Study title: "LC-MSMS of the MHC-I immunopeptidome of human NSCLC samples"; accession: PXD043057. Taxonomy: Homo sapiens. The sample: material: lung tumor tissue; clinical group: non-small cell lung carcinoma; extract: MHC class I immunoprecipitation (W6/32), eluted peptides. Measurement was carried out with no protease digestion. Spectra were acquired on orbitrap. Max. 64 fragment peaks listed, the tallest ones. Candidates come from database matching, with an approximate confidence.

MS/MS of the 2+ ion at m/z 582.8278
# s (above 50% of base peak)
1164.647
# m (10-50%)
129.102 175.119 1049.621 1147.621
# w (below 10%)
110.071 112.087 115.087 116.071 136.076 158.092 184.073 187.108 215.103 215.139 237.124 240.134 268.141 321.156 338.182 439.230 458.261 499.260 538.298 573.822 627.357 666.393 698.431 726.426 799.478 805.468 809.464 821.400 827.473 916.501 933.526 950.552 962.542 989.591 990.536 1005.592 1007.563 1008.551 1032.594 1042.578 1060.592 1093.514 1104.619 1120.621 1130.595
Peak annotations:
y1+ +R	175.119
y2+ +Y	338.182
y3+ +T	439.230
y4+ +V	538.298
y5+ +K	666.393
y7+ +QR	950.552
y8+ +V	1049.621
b2+ +DV	215.103
b4+ +QR	499.260
b5+ +K	627.357
b6+ +V	726.426
b7+ +T	827.473
b8+ +Y	990.536
y1-NH3+	158.092
y2-NH3+	321.156
y6-NH3+	805.468
y7-NH3+	933.526
y8-NH3+	1032.594
b7-H2O+	809.464
a2+	187.108
a6+	698.431
a7+	799.478
a8+	962.542
prec-H2O++	573.822
prec+	1164.647
imm(R-NH3)	112.087
imm(Y)	136.076
ID: DVQRKVTYR
Chance of being right: 99%
Formula: C50H85N17O15 | Mass error: -0.0 ppm | Backbone bonds with an ion: 7 of 8 | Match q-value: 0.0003 | Protein: Rab-like protein 2B (RABL2B, Q9UNT1) | Taxon: Homo sapiens | Stretches of unproven order: Q3-R4